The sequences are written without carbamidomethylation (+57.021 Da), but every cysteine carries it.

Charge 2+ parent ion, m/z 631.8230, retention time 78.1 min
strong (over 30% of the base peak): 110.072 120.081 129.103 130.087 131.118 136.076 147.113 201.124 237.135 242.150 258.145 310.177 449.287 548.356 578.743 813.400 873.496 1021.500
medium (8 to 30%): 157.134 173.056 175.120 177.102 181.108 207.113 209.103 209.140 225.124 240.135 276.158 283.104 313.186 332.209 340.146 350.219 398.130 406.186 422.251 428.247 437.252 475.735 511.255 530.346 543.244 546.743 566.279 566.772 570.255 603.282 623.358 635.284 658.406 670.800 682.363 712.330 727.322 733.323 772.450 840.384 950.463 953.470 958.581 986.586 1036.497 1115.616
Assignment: LQAHMMQLYK
Probability: 99%
Mods: none
Elemental formula: C56H91N15O14S2
Precursor error: +0.2 ppm
Measured neutral mass: 1261.631 Da
Order not fixed by the main ion series: L1-Q2
Peak assignments: {"147.113": "y1", "129.103": "y1-H2O", "110.072": "imm. H", "242.150": "b2", "130.087": "y1-NH3", "136.076": "imm. Y", "1021.500": "y8", "310.177": "y2", "813.400": "y6", "840.384": "b7", "950.463": "y7", "475.735": "y7^2", "712.330": "b6", "682.363": "y5", "953.470": "b8", "511.255": "y8^2", "566.772": "y9-NH3^2", "225.124": "b2-NH3", "209.103": "int AH", "313.186": "b3", "181.108": "int AH-CO", "340.146": "int AHM"}
Probable co-eluting peptide: RIFIGANTLEK (2+, m/z 631.37): y2 276.158, b4 530.346, b6 658.406, b7 772.450, b8 873.496, b9 986.586, b10 1115.616

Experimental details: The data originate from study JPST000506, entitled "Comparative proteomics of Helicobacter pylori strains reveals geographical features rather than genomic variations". Sample details: organism: Helicobacter pylori. Digestion: trypsin.